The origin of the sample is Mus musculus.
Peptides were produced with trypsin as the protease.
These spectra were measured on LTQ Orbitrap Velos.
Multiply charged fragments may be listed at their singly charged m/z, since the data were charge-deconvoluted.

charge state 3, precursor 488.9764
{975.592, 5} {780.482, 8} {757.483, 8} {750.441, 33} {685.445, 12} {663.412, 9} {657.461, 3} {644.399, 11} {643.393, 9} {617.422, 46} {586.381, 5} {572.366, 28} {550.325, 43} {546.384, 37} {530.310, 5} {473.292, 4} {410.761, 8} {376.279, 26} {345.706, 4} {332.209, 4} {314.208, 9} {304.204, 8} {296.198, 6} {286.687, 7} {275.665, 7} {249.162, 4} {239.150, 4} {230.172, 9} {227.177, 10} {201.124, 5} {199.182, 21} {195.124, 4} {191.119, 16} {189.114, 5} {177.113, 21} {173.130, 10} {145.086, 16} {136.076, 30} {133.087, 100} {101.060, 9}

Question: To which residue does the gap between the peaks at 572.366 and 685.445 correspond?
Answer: Gap: 113.079 | Match: leucine or isoleucine (L/I) | Residue mass: 113.084

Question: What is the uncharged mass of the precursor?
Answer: The calculation (m/z − 1.00728) × 3 returns 1463.907 Da.

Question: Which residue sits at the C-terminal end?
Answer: Lysine, symbol K.

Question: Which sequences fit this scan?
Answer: VDK(+229.16)LYAGLK(+229.16) (prob. 0.95)

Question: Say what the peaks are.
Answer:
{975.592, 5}[unknown] {780.482, 8}[y5] {757.483, 8}[unknown] {750.441, 33}[unknown] {685.445, 12}[b4] {663.412, 9}[unknown] {657.461, 3}[unknown] {644.399, 11}[unknown] {643.393, 9}[unknown] {617.422, 46}[y4] {586.381, 5}[int(DK(+229.16)L)] {572.366, 28}[b3] {550.325, 43}[unknown] {546.384, 37}[y3] {530.310, 5}[unknown] {473.292, 4}[unknown] {410.761, 8}[unknown] {376.279, 26}[y1] {345.706, 4}[unknown] {332.209, 4}[unknown] {314.208, 9}[unknown] {304.204, 8}[unknown] {296.198, 6}[unknown] {286.687, 7}[b3^2] {275.665, 7}[unknown] {249.162, 4}[unknown] {239.150, 4}[unknown] {230.172, 9}[cleaved tag] {227.177, 10}[unknown] {201.124, 5}[unknown] {199.182, 21}[unknown] {195.124, 4}[unknown] {191.119, 16}[unknown] {189.114, 5}[unknown] {177.113, 21}[unknown] {173.130, 10}[unknown] {145.086, 16}[unknown] {136.076, 30}[immonium Y] {133.087, 100}[unknown] {101.060, 9}[unknown]